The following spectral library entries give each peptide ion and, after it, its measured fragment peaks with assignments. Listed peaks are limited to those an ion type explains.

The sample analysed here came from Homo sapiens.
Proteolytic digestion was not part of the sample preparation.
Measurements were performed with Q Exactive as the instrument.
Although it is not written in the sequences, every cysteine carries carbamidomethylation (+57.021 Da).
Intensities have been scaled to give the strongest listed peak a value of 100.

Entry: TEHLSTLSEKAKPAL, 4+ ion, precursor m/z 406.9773
(1523.84, 47%) y14
(1505.83, 100%) y14-H2O
(1257.74, 27%) y12
(1144.66, 40%) y11
(843.49, 42%) y8
(689.39, 10%) y13-NH3^2
(651.31, 11%) b6-H2O
(627.42, 11%) y6
(550.26, 12%) b5-H2O
(499.32, 20%) y5
(478.79, 7%) y9^2
(465.61, 10%) y13^3
(439.23, 15%) HLST internal
(428.29, 7%) y4
(416.21, 8%) SEKA internal
(380.19, 7%) EHL internal
(368.16, 20%) b3
(362.18, 9%) EHL-H2O internal
(350.15, 17%) b3-H2O
(314.21, 7%) y6^2
(300.19, 37%) y3
(267.11, 19%) EH internal
(251.15, 13%) HL internal
(249.10, 28%) EH-H2O internal
(215.14, 10%) TL internal
(189.09, 12%) ST internal
(187.15, 10%) TL-CO internal
(169.10, 13%) PA internal
(132.10, 28%) y1
(110.07, 50%) imm H
(102.05, 25%) imm E
How sure: 0.99